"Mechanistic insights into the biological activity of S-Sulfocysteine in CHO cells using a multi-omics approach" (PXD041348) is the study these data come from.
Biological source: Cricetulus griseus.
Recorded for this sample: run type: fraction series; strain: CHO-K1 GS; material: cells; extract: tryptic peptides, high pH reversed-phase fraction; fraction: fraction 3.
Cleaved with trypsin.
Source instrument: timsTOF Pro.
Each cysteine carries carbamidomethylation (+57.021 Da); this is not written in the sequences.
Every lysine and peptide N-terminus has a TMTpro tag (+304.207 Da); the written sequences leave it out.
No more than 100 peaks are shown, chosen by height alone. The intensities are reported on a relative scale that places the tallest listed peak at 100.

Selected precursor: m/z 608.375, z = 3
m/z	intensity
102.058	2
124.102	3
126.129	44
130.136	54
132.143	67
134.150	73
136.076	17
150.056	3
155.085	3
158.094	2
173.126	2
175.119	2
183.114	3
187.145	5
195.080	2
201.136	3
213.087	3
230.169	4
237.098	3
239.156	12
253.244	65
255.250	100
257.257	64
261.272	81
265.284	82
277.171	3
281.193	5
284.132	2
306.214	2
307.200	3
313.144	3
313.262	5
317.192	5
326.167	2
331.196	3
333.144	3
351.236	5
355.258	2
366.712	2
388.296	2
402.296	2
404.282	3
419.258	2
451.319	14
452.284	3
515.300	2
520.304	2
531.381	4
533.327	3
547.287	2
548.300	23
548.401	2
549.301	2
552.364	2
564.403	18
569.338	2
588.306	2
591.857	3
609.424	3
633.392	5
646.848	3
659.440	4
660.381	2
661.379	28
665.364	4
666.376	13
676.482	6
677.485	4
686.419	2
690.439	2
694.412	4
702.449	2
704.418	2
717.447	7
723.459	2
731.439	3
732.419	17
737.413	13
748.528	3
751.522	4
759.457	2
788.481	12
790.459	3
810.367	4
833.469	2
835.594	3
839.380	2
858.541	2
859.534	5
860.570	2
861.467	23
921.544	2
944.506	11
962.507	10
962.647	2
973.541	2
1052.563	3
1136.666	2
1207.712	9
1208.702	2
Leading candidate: NELAETLALLK - 99%
Chemical formula: C70[13C]14H145N15[15N]4O24
Monoisotopic mass: 1822.1061 Da
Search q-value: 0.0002
Residues the ladder does not order: A8-L9
Identified fragments: 126.13 reporter, 130.14 reporter, 132.14 reporter, 134.15 reporter, 419.26 b1, 451.32 y1, 520.30 a2, 548.30 b2, 549.30 b2 M+1, 564.40 y2, 633.39 a3, 661.38 b3, 694.41 y10-NH3(2+), 732.42 b4, 748.53 y4, 833.47 a5, 861.47 b5, 944.51 b6-H2O, 962.51 b6, 962.65 y6